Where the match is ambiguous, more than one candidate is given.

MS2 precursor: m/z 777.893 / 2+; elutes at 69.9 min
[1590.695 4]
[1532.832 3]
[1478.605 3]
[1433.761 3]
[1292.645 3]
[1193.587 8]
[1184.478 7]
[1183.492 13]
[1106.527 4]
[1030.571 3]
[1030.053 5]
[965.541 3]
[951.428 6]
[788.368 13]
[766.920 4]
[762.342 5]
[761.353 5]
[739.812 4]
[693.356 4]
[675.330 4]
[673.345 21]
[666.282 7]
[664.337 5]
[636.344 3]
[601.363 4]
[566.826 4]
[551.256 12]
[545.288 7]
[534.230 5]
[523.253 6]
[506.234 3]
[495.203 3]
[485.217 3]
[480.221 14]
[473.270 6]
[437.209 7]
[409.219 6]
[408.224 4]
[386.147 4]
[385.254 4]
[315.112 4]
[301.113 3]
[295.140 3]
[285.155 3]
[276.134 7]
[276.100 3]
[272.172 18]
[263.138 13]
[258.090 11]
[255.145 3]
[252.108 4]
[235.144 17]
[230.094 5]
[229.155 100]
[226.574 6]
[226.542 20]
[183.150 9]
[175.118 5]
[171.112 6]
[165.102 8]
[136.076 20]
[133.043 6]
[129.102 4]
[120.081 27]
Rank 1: VYVSGNLEGIDFNK (99%)
Share of listed intensity explained: 22%; Taxon: Fervidobacterium changbaicum; Order not fixed by the main ion series: V1-Y2, G5-E8, F12-K14
Fragment matches:
[1590.695 4] unknown
[1532.832 3] unknown
[1478.605 3] unknown
[1433.761 3] unknown
[1292.645 3] y12+
[1193.587 8] y11+
[1184.478 7] unknown
[1183.492 13] unknown
[1106.527 4] y10+
[1030.571 3] unknown
[1030.053 5] unknown
[965.541 3] unknown
[951.428 6] unknown
[788.368 13] unknown
[766.920 4] unknown
[762.342 5] unknown
[761.353 5] unknown
[739.812 4] unknown
[693.356 4] y6+
[675.330 4] unknown
[673.345 21] unknown
[666.282 7] unknown
[664.337 5] unknown
[636.344 3] y5+
[601.363 4] unknown
[566.826 4] unknown
[551.256 12] unknown
[545.288 7] unknown
[534.230 5] unknown
[523.253 6] y4+
[506.234 3] y4-NH3+
[495.203 3] unknown
[485.217 3] unknown
[480.221 14] unknown
[473.270 6] unknown
[437.209 7] unknown
[409.219 6] unknown
[408.224 4] y3+
[386.147 4] unknown
[385.254 4] unknown
[315.112 4] unknown
[301.113 3] unknown
[295.140 3] unknown
[285.155 3] internal GNL
[276.134 7] unknown
[276.100 3] unknown
[272.172 18] unknown
[263.138 13] b2+
[258.090 11] unknown
[255.145 3] unknown
[252.108 4] unknown
[235.144 17] a2+
[230.094 5] unknown
[229.155 100] unknown
[226.574 6] unknown
[226.542 20] unknown
[183.150 9] unknown
[175.118 5] unknown
[171.112 6] unknown
[165.102 8] unknown
[136.076 20] imm Y
[133.043 6] unknown
[129.102 4] y1-H2O+
[120.081 27] imm F

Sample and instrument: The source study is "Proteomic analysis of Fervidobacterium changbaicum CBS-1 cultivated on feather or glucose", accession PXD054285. The biological source of the sample is Fervidobacterium changbaicum. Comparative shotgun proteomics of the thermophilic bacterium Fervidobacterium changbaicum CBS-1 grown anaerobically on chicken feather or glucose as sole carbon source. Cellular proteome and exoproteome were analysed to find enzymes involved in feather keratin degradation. Sample conditions: strain: CBS-1; genome: CP026721. Cleavage enzyme: trypsin. Spectra from Orbitrap Exploris 480.